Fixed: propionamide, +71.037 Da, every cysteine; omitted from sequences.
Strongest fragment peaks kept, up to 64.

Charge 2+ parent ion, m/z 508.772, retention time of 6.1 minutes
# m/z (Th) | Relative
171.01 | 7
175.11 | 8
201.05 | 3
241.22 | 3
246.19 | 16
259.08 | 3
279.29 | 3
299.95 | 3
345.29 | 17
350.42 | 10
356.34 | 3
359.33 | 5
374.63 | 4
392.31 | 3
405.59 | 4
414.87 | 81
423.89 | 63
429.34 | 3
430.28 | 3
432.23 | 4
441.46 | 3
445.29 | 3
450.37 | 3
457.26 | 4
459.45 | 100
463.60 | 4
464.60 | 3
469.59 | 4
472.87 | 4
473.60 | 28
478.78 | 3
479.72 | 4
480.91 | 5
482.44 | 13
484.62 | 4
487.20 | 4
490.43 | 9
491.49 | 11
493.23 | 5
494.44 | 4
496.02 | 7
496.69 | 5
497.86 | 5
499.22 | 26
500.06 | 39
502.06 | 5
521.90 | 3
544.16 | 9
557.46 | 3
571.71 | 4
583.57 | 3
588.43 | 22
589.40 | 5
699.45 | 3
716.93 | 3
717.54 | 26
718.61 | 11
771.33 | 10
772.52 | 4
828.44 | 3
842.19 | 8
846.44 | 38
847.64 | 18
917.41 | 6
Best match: VAEEDKVAR
Probability correct: 99%
Next best: nothing close
Molecular formula: C42H73N13O16
Calculated mass: 1015.5298 Da
Cleavages seen: 8 of 8
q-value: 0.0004
Protein match: Homoserine dehydrogenase (CPZ25_007910, A0A4P9C982)
Species: Eubacterium maltosivorans
Identified fragments: 171.01 is b2 | 175.11 is y1 | 246.19 is y2 | 345.29 is y3 | 350.42 is y6-H2O^2 | 414.87 is y7-H2O^2 | 423.89 is y7^2 | 429.34 is b4 | 459.45 is y8^2 | 473.60 is y4 | 500.06 is p-H2O^2 | 544.16 is b5 | 588.43 is y5 | 589.40 is y5 M+1 | 699.45 is y6-H2O | 717.54 is y6 | 718.61 is y6 M+1 | 771.33 is b7 | 772.52 is b7 M+1 | 828.44 is y7-H2O | 842.19 is b8 | 846.44 is y7 | 847.64 is y7 M+1 | 917.41 is y8

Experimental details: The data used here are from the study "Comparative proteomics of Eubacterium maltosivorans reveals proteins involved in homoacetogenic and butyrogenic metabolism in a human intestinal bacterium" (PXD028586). Origin (species): Eubacterium maltosivorans. Digestion enzyme: trypsin. Fragmentation: CID; instrument: LTQ Orbitrap. Fragment masses are of low resolution, good to about 0.5 m/z.